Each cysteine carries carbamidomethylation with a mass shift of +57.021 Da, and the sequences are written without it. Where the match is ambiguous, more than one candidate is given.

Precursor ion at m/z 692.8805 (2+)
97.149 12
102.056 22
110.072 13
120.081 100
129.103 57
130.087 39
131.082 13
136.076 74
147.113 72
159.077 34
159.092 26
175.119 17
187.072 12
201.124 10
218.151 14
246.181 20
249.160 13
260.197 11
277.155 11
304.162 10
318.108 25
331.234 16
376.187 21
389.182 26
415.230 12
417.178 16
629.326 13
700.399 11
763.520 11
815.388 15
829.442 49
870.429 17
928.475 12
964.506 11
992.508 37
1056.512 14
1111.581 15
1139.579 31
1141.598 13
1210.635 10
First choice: SRTELLEYFVK
Estimated confidence: 99%
Modifications: none
Chemical formula: C64H101N15O19
Monoisotopic mass: 1383.7398 Da
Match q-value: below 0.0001
Source protein: E3 ubiquitin/ISG15 ligase TRIM25 (Trim25, Q61510)
Annotation: 102.056 is E immonium, 120.081 is F immonium, 129.103 is y1-H2O, 130.087 is y1-NH3, 136.076 is Y immonium, 147.113 is y1, 246.181 is y2, 700.399 is b6, 829.442 is b7, 964.506 is a8, 992.508 is b8, 1111.581 is a9, 1139.579 is b9

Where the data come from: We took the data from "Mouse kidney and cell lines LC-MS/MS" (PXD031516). The specimen is from Mus musculus. Conditions of this sample: genotype: wild type. Enzyme used for proteolysis: trypsin. How were the ions fragmented? By HCD.